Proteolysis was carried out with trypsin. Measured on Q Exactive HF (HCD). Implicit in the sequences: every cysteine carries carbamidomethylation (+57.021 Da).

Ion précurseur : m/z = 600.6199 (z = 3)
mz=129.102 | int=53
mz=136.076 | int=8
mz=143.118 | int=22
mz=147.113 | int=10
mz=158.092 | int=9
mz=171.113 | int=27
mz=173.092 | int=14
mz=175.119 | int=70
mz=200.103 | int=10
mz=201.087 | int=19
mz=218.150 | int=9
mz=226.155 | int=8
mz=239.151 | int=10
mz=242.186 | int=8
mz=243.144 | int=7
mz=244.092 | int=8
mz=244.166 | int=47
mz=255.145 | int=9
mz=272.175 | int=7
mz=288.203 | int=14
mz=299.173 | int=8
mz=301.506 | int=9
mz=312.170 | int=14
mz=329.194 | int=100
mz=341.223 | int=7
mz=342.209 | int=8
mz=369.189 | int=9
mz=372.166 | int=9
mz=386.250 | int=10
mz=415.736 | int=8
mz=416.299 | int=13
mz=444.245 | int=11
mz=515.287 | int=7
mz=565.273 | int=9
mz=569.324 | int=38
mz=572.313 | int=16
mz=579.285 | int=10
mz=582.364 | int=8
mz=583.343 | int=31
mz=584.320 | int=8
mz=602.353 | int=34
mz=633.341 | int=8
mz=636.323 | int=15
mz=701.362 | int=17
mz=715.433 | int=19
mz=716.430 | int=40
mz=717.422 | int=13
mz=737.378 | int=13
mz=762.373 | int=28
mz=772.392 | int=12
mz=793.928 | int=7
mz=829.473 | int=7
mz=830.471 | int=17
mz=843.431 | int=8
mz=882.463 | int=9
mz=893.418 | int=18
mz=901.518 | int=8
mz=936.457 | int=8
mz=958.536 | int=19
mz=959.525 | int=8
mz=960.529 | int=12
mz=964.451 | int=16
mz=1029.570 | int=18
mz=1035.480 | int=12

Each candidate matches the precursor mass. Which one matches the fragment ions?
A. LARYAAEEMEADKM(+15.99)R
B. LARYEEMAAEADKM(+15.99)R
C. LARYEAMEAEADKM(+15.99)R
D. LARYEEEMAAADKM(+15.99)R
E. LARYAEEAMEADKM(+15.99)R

LARYEEMAAEADKM(+15.99)R, listed as B.

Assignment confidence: near certain
Annotated peaks: 136.076: imm. Y; 158.092: y1-NH3; 175.119: y1; 341.223: b3; 386.250: y3-CH4SO; 565.273: y4; 572.313: y5-CH4SO; 579.285: precursor-CH4SO+++; 633.341: b5; 636.323: y5; 762.373: b6; 772.392: y7-CH4SO; 843.431: y8-CH4SO; 893.418: b7; 936.457: a8; 964.451: b8; 1035.480: b9